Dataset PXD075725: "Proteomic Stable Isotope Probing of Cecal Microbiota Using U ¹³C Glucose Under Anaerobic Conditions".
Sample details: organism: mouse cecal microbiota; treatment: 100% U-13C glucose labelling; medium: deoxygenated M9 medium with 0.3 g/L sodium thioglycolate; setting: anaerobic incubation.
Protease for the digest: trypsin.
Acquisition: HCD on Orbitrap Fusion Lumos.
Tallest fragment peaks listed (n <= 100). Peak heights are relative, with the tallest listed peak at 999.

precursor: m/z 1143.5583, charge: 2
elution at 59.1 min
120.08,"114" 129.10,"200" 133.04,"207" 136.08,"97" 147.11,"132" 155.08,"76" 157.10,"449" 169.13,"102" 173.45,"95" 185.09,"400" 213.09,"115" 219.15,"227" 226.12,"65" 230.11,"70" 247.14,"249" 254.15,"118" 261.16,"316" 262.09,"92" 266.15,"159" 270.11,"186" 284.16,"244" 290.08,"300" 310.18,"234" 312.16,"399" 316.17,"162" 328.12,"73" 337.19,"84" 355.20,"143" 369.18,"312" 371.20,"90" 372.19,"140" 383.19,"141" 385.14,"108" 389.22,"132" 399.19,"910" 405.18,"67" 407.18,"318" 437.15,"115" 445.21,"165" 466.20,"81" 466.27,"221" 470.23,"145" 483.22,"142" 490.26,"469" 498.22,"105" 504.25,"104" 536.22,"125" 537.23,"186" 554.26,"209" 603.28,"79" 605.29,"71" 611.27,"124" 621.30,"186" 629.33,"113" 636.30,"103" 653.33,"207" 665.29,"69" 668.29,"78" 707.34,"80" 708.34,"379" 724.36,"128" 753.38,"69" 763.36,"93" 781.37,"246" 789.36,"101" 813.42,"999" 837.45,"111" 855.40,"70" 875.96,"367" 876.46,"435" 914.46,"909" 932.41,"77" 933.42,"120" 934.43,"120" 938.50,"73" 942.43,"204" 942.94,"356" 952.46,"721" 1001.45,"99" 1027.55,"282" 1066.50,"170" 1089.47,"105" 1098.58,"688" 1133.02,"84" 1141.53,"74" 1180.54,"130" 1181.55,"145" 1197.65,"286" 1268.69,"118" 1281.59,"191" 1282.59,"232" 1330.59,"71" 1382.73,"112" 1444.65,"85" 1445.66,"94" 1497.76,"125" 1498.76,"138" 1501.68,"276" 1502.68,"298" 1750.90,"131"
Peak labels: 147.11 y1, 310.18 y2, 466.27 y4, 629.33 y5, 813.42 y7, 914.46 y8, 1027.55 y9, 1098.58 y10, 1197.65 y11, 1268.69 y12, 1382.73 y13, 1497.76 y14, 1750.90 y17, 875.96 y17^2, 247.14 b2, 407.18 b3, 536.22 b4, 789.36 b7, 1089.47 b10, 129.10 y1-H2O, 219.15 a2, 254.15 PGV internal, 369.18 PGVD internal, 383.19 EPGV internal, 405.18 PSYG internal, 437.15 FC(cam)E internal, 483.22 YGVY internal, 504.25 PSYGV internal, 554.26 PGVDNA internal, 120.08 imm(F), 133.04 imm(C(cam)), 136.08 imm(Y), 876.46 y17^2 isotope, 1498.76 y14 isotope
Best candidate: VFC(cam)EPGVDNAVAITPSYGVYK (prob. 99%)
Mods: carbamidomethylation on C3; Elemental formula: C104H156N24O32S; Calculated mass: 2285.1038 Da; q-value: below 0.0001; Neutral mass: 2285.102 Da; Order taken from the database: V1-F2, P5-V7, P15-S16, G18-V19